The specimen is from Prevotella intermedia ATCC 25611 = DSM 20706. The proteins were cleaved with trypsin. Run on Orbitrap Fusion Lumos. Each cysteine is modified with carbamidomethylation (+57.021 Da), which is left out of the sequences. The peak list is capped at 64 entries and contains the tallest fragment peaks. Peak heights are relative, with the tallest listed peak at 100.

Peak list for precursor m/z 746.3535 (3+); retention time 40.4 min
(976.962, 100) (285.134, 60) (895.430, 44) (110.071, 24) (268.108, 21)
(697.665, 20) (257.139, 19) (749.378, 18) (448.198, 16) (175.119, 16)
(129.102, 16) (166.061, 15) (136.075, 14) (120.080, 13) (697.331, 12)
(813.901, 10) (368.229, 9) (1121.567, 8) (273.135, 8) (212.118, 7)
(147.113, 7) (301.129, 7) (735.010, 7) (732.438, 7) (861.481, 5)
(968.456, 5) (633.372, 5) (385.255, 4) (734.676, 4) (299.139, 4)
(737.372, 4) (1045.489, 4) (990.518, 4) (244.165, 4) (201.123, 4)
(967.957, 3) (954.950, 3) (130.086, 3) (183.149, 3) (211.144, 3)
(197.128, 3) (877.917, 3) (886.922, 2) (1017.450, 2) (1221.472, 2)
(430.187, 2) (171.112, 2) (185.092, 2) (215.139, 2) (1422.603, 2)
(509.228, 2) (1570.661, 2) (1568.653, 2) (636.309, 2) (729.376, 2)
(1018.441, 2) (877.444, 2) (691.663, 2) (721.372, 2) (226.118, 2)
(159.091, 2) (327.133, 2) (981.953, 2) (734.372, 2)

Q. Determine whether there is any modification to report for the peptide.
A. Nope.

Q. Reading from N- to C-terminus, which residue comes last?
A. Arginine, R.

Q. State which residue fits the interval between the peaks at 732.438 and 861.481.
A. The two peaks differ by 129.043; this matches glutamate (E), residue mass 129.043.

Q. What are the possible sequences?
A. FHYYEGYRMEEVTFPIR
Confidence: 0.99
Alternative assignments: nothing close

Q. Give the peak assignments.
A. 976.962 -> y15^2 | 285.134 -> b2 | 895.430 -> y14^2 | 110.071 -> immonium H | 697.665 -> y16^3 M+1 | 257.139 -> a2 | 749.378 -> y12^2 | 448.198 -> b3 | 175.119 -> y1 | 136.075 -> immonium Y | 120.080 -> immonium F | 697.331 -> y16^3 | 813.901 -> y13^2 | 368.229 -> y3-NH3 | 1121.567 -> y9 | 273.135 -> int(HY-CO) | 301.129 -> int(HY) | 732.438 -> y6 | 861.481 -> y7 | 968.456 -> y15-NH3^2 | 633.372 -> y5 | 385.255 -> y3 | 299.139 -> int(YY-CO) | 1045.489 -> y16^2 | 990.518 -> y8 | 201.123 -> int(VT) | 967.957 -> y15-H2O^2 | 183.149 -> int(PI-CO) | 211.144 -> int(PI) | 886.922 -> y14-NH3^2 | 430.187 -> b3-H2O | 327.133 -> int(YY)